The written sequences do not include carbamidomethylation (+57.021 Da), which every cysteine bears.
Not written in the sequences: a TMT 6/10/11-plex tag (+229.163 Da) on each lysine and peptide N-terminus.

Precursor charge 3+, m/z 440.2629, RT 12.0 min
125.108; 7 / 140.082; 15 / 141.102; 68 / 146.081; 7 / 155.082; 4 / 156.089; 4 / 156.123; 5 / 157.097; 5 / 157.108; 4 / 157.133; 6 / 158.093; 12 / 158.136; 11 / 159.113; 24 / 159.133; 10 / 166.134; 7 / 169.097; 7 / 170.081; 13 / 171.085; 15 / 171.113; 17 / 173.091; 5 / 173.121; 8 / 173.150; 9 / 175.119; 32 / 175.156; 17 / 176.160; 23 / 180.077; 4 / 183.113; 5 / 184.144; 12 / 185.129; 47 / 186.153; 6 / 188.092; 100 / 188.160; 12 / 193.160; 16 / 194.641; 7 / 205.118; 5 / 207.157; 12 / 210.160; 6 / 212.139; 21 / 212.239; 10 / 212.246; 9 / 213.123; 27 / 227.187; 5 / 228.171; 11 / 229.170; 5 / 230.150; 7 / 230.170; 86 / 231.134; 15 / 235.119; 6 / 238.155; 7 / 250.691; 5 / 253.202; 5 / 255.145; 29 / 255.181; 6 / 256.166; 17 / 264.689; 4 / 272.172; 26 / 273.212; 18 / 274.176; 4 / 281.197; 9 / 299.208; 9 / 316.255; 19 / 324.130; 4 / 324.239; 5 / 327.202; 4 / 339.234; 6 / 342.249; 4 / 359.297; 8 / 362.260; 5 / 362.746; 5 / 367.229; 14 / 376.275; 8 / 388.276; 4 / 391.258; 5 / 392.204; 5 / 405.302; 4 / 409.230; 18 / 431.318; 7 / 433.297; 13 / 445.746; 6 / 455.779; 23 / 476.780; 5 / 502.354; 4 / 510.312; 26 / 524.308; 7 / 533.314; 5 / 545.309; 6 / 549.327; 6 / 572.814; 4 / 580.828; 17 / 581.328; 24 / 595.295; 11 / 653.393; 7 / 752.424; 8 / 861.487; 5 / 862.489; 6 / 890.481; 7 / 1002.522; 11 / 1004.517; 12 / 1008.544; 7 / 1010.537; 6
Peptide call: HKGEHPR
Probability: 99%
Next best: none
Modifications: only the fixed ones | Cleavages seen: 6 of 6 | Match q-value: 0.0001 | Source protein: Formimidoyltransferase-cyclodeaminase (Ftcd, Q91XD4) | Protein positions: 78-84 | Species: Mus musculus
Peak identities: 175.119 (y(1)), 272.172 (y(2)), 409.230 (y(3)), 205.118 (y(3)++), 595.295 (y(5)), 476.780 (y(6)++), 367.229 (b(1)), 362.746 (b(2)++), 391.258 (b(3)++), 455.779 (b(4)++), 524.308 (b(5)++), 157.108 (y(1)-H2O), 158.093 (y(1)-NH3), 255.145 (y(2)-NH3), 392.204 (y(3)-NH3), 339.234 (a(1)), 230.170 (cleaved tag)

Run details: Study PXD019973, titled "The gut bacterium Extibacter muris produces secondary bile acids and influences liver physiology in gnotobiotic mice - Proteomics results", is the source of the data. Sample source (organism): Mus musculus. Sample details: material: liver. Enzymatic digestion was performed using trypsin. Instrument for these spectra: Q Exactive HF.